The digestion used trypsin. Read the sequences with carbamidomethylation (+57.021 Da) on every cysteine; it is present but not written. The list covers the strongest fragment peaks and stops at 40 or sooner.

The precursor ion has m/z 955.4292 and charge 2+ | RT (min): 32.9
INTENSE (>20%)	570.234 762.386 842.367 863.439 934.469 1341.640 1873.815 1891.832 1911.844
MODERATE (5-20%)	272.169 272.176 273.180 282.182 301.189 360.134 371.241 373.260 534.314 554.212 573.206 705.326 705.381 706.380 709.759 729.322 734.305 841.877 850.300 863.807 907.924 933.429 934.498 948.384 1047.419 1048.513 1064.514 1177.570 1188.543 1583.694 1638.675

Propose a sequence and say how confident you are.
INVY[+79.9663]YNEATGGNYVPR (confidence 0.95)

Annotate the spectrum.
272.169	y2
371.241	y3
534.314	y4
705.381	y6
762.386	y7
863.439	y8
934.469	y9
1177.570	y11
841.877	y14++
570.234	b4
1047.419	b8
1638.675	b14

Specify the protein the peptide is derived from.
Tubulin beta-4A chain (TUBB4A, P04350), residues 47 to 62.